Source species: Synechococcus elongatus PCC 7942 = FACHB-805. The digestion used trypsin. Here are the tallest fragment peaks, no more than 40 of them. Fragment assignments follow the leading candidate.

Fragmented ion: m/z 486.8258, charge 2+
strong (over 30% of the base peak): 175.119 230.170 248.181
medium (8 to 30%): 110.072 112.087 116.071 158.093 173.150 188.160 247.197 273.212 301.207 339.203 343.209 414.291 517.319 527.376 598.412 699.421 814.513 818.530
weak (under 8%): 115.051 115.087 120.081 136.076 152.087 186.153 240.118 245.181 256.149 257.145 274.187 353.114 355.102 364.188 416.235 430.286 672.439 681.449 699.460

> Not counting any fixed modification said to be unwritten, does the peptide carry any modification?
Affirmative: a TMT 6/10/11-plex tag on the N-terminus.

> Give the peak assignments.
y1	175.119
y2	274.187
y6	672.439
b1	301.207
b2	414.291
b3	527.376
b4	598.412
b5	699.460
y1-NH3	158.093
b5-H2O	681.449
a1	273.212
imm(R-NH3)	112.087
cleaved tag	230.170

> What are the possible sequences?
[TMT6plex]-ALLATVR 99%

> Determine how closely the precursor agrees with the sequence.
Against the calculated m/z of 486.8238, the error is +4.1 ppm.

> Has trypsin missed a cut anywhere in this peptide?
It has none.

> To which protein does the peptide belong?
Haloalkane dehalogenase (Synpcc7942_0901, Q31PT8), residues 210 to 216 (other genes whose proteins hold it: 1).

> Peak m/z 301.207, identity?
The signal at m/z 301.207 corresponds to b1, namely the first residue (A), charge 1+.